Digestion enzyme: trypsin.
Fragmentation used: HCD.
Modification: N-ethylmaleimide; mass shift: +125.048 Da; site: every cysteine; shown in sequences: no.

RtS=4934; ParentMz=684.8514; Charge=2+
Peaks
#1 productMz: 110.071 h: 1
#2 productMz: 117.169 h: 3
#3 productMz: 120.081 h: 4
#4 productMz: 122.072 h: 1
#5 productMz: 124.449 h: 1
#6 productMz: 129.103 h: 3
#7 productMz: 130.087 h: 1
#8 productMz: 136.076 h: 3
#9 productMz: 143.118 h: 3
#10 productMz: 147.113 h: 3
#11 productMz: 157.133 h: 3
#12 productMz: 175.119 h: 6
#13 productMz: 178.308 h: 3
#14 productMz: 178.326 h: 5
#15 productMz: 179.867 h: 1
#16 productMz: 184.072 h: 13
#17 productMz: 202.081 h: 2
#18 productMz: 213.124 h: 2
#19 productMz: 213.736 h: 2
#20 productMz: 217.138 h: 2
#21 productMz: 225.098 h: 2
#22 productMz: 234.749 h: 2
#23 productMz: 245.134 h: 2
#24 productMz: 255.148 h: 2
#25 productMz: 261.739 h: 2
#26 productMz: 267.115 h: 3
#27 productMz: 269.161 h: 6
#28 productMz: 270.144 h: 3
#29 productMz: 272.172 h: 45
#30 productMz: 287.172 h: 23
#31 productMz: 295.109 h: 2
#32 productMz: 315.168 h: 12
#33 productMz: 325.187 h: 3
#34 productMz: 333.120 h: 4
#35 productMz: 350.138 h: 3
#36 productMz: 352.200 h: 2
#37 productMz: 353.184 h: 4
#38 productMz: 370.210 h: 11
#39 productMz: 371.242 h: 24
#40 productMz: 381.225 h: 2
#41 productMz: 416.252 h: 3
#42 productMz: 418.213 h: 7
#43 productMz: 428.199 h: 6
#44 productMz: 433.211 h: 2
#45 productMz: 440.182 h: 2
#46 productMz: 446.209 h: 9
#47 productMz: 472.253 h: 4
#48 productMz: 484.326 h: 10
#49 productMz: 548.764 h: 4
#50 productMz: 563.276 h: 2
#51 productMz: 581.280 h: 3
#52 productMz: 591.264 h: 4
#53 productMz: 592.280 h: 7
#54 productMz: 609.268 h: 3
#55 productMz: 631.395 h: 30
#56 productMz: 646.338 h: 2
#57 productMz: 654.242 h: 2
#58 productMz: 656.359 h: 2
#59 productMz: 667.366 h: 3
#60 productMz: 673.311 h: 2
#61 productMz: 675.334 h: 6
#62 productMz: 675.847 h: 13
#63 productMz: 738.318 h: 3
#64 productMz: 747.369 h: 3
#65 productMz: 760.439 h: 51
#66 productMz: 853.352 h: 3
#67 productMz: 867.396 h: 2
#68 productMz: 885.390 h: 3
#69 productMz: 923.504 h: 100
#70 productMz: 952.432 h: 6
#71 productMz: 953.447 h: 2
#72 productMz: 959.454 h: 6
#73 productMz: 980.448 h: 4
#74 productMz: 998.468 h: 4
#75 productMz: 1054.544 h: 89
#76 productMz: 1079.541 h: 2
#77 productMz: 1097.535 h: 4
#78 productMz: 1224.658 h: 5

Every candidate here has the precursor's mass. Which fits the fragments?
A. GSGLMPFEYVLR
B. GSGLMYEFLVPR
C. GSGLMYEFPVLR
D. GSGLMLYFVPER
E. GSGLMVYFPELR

Which one? B, GSGLMYEFLVPR.

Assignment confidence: high, 99%
Fragment assignments: {"120.081": "immonium F", "136.076": "immonium Y", "175.119": "y1", "184.072": "b3-H2O", "202.081": "b3", "217.138": "int(LM-CO)", "245.134": "int(LM)", "255.148": "y2-NH3", "272.172": "y2", "287.172": "a4", "315.168": "b4", "371.242": "y3", "418.213": "a5", "428.199": "b5-H2O", "440.182": "int(YEF)", "446.209": "b5", "484.326": "y4", "581.280": "a6", "591.264": "b6-H2O", "609.268": "b6", "631.395": "y5", "675.847": "precursor-H2O++", "738.318": "b7", "760.439": "y6", "885.390": "b8", "923.504": "y7", "998.468": "b9", "1054.544": "y8", "1097.535": "b10", "1224.658": "y10"}